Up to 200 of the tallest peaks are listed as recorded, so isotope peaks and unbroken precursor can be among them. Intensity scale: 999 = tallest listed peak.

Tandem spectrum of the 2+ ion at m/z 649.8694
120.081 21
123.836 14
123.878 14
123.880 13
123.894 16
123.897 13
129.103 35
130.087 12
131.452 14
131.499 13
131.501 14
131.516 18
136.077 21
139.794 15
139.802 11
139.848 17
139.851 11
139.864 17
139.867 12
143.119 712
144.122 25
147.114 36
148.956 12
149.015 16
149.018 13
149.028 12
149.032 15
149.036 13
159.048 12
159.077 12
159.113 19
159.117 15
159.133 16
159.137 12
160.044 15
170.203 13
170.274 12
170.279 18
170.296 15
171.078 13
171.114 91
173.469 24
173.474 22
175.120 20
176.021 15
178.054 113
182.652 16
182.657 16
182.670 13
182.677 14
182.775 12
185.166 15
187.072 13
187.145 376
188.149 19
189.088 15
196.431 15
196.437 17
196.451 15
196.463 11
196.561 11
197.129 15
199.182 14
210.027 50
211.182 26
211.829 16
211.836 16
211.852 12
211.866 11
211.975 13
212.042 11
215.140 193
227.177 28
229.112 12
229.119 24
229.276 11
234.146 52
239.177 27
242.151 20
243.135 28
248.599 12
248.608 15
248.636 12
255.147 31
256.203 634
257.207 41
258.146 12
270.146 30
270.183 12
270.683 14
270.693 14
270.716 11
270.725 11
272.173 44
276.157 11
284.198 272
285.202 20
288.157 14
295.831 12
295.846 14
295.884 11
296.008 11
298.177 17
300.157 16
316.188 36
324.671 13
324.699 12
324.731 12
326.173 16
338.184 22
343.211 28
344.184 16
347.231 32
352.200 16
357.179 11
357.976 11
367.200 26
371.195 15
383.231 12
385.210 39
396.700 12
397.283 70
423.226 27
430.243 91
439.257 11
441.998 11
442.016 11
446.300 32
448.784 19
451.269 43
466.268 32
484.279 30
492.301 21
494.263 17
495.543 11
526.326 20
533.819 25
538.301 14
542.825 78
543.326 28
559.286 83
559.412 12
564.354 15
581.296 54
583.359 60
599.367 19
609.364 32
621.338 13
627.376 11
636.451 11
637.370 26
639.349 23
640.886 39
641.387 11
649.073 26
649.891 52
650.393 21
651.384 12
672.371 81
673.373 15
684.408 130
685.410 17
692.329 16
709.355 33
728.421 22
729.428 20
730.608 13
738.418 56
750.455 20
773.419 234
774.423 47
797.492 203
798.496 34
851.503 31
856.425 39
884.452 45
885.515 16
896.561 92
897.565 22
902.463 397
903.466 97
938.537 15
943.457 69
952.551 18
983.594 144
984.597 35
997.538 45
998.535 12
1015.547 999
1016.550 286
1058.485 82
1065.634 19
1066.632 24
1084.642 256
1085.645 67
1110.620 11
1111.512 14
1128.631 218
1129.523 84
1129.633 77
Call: [Carbamidomethyl]-ILLETLESAPR (probable, 85%)
Modifications: carbamidomethylation on the N-terminus; Calculated monoisotopic mass: 1297.7242 Da; Share of listed intensity explained: 57%; Bond coverage: 10 of 10; Protein: Phosphoenolpyruvate carboxylase (ppcA, Q1PXR4); Protein positions: 100-110; Species: Kuenenia stuttgartiensis
Annotation:
143.119: a(1)+
144.122: a(1)+ isotope
159.077: int(SA)
171.114: b(1)+
175.120: y(1)+
187.145: int(TL-CO)
188.149: int(TL-CO) isotope
197.129: int(TL-H2O)
199.182: int(LL-CO)
215.140: int(TL)
227.177: int(LL)
243.135: int(LE)
255.147: y(2)-NH3+
256.203: a(2)+
257.207: a(2)+ isotope
272.173: y(2)+
284.198: b(2)+
285.202: b(2)+ isotope
326.173: int(LET-H2O)
343.211: y(3)+
344.184: int(LET)
397.283: b(3)+
430.243: y(4)+
526.326: b(4)+
559.286: y(5)+
609.364: b(5)-H2O+
627.376: b(5)+
672.371: y(6)+
673.373: y(6)+ isotope
773.419: y(7)+
774.423: y(7)+ isotope
884.452: y(8)-H2O+
902.463: y(8)+
903.466: y(8)+ isotope
997.538: y(9)-H2O+
998.535: y(9)-H2O+ isotope
1015.547: y(9)+
1016.550: y(9)+ isotope
1110.620: y(10)-H2O+
1128.631: y(10)+
1129.633: y(10)+ isotope

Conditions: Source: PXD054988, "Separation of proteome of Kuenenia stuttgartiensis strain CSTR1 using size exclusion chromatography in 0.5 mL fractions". Sample species: Candidatus Kuenenia stuttgartensis. Recorded for this sample: run type: fraction series; strain: CSTR1; material: cell extract; extract: size exclusion fraction F18 (0.5 mL); fraction: F18. The enzyme used for digestion was trypsin. MS instrument: Orbitrap Fusion | fragmentation: HCD.